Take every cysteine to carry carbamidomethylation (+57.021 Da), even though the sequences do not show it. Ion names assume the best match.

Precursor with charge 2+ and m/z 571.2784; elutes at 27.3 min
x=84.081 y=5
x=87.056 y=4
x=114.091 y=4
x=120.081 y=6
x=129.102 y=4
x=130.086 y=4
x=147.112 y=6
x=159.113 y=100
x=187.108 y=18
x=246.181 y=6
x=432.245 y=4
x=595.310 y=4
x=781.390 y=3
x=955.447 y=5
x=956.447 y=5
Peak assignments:
y1: 147.112
y2: 246.181
y4: 432.245
y5: 595.310
y6: 781.390
y8: 955.447
b2: 187.108
y1-H2O: 129.102
y1-NH3: 130.086
a2: 159.113
imm K-NH3: 84.081
y8 M+1: 956.447
Peptide call: SVSSWYGEVK
Certainty: 99%
Precursor mass error: -2.5 ppm
Intensity explained: 92%
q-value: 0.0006
Precursor neutral mass: 1140.542 Da
Order not shown by the fragments: S1-V2, G7-E8

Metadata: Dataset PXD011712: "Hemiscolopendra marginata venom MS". organism=Hemiscolopendra marginata. Recorded for this sample: material: whole venom; treatment: spiked with E. coli protein standards. The proteins were cleaved with trypsin. Instrument for these spectra: Q Exactive.